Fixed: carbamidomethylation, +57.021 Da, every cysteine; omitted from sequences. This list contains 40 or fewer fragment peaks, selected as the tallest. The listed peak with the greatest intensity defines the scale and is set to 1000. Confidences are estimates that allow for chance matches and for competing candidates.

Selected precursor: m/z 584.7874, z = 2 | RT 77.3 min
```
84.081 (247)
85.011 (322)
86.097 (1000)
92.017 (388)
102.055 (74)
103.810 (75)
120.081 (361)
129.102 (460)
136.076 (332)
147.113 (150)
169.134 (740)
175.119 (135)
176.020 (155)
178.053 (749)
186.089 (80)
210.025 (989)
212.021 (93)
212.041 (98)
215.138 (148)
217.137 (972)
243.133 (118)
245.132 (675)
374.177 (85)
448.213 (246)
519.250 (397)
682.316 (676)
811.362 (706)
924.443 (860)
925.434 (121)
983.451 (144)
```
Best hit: LMLEYAGSER
Est. probability: 99%
Next best: none
Calculated monoisotopic mass: 1167.5594 Da; Mass error: +0.7 ppm; Share of listed intensity explained: 55%; Order taken from the database: L1-M2, G7-E9
Fragment assignments: {"86.097": "immonium L/I", "102.055": "immonium E", "136.076": "immonium Y", "175.119": "y1", "215.138": "int. LE-CO", "217.137": "a2", "243.133": "int. LE", "245.132": "b2", "374.177": "int. MLE", "448.213": "y4", "519.250": "y5", "682.316": "y6", "811.362": "y7", "924.443": "y8"}

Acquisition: Taxon: Arabidopsis thaliana. The sample: material: seedlings; genotype: 35S:GFP-BPM6 overexpression; extract: co-immunoprecipitation. Cleaved with trypsin. These spectra were measured on Q Exactive.